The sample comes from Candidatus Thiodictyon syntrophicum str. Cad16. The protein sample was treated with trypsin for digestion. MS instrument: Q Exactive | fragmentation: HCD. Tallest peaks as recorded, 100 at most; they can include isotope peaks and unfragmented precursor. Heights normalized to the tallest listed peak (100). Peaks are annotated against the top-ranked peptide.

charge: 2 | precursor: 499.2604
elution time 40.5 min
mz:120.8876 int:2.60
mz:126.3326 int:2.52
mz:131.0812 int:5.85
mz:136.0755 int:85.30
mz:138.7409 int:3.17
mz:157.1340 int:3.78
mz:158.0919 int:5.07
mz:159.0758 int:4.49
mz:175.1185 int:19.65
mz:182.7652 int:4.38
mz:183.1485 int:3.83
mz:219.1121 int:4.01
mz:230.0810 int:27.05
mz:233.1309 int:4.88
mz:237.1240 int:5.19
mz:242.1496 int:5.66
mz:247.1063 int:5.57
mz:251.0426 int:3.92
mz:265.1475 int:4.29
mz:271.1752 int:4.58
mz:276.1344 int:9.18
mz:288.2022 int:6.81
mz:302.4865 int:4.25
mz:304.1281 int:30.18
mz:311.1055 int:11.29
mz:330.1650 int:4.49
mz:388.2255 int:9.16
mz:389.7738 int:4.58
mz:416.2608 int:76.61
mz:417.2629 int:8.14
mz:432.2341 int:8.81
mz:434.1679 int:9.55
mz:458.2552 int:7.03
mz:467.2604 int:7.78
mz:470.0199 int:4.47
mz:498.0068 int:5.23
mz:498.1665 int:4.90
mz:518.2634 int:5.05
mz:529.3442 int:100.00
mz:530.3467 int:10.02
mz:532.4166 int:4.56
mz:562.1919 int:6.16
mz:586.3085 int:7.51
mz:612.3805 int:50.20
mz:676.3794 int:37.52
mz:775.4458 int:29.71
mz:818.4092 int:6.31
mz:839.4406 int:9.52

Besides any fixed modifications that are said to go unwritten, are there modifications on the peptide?
Yes. What should be reported: oxidation on M4.

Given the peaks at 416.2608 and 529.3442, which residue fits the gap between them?
The residue matching the gap of 113.0834 is leucine or isoleucine (L/I), residue mass 113.0841.

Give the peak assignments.
175.1185,y1
288.2022,y2
416.2608,y4
529.3442,y5
676.3794,y6
839.4406,y7
159.0758,b2
158.0919,y1-NH3
271.1752,y2-NH3
612.3805,y6-CH4SO
775.4458,y7-CH4SO
304.1281,b3-H2O
518.2634,b5-CH4SO
131.0812,a2
467.2604,p-CH4SO 2+
242.1496,int. LGA
311.1055,int. YM[Oxidation]
136.0755,Imm-Y
417.2629,y4 13C
530.3467,y5 13C

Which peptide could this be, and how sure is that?
GTYM[Oxidation]LGALR
P(correct): 99%

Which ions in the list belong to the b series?
b2.

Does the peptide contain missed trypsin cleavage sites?
Zero.